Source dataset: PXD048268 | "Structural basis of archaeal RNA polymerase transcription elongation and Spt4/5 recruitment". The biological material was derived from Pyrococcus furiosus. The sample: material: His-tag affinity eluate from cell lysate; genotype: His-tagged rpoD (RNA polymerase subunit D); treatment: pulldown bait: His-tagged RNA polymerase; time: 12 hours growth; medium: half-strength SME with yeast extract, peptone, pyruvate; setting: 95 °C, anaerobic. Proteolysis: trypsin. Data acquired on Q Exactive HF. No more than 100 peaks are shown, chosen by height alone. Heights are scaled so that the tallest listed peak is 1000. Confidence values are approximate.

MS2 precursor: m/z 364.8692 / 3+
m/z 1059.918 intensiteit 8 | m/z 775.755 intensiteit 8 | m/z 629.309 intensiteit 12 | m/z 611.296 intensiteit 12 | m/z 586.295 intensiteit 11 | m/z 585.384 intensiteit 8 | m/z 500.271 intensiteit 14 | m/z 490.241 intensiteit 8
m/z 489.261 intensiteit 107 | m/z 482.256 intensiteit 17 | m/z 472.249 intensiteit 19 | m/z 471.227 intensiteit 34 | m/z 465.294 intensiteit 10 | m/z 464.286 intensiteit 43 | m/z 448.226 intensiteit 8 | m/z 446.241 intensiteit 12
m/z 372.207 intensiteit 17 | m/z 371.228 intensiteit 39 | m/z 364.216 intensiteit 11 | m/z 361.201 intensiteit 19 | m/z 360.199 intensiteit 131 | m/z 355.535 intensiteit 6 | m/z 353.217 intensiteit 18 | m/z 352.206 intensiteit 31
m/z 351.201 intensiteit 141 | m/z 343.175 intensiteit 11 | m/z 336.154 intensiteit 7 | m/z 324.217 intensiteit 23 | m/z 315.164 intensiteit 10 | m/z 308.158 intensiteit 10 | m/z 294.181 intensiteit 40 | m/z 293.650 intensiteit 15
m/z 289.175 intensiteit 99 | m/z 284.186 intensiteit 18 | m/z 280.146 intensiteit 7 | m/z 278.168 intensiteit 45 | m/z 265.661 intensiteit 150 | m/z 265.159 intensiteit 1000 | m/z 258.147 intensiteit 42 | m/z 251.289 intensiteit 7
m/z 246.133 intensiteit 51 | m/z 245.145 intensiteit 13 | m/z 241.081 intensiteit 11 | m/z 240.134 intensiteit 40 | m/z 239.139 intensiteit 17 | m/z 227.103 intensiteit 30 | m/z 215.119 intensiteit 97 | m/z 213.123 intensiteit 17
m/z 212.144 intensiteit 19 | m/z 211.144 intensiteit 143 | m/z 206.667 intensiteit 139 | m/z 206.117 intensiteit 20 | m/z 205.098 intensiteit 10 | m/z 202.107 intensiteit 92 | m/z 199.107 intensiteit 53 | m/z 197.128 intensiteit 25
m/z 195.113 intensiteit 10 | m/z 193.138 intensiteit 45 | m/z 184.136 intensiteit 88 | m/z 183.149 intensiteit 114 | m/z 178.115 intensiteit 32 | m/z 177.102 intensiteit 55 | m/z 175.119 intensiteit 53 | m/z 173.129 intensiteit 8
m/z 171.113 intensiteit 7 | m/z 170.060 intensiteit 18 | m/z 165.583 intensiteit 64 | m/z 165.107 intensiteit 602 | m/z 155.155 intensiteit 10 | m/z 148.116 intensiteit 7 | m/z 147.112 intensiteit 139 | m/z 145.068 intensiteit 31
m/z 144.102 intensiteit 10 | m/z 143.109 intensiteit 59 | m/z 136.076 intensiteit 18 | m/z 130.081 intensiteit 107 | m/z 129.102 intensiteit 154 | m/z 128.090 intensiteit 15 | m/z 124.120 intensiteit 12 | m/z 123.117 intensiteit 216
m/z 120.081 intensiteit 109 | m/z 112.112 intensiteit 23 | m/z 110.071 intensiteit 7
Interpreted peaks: 147.112 -> y1, 294.181 -> y2, 351.201 -> y3, 464.286 -> y4, 258.147 -> b2, 371.228 -> b3, 500.271 -> b4, 629.309 -> b5, 129.102 -> y1-H2O, 240.134 -> b2-H2O, 353.217 -> b3-H2O, 482.256 -> b4-H2O, 611.296 -> b5-H2O, 120.081 -> F immonium, 148.116 -> y1 isotope, 352.206 -> y3 isotope, 465.294 -> y4 isotope
Candidate: KELEELGFK
Assignment confidence: 90%
Could also be: none in contention
Mods: none; Molecular formula: C50H81N11O16; Error: -0.5 ppm; Explained intensity: 17%; Bonds covered: 7 of 8; From protein: DNA-directed RNA polymerase subunit beta (PF1564, Q8U0M3); Protein's organism: Pyrococcus furiosus; Residues whose order the peaks leave open: K1-E2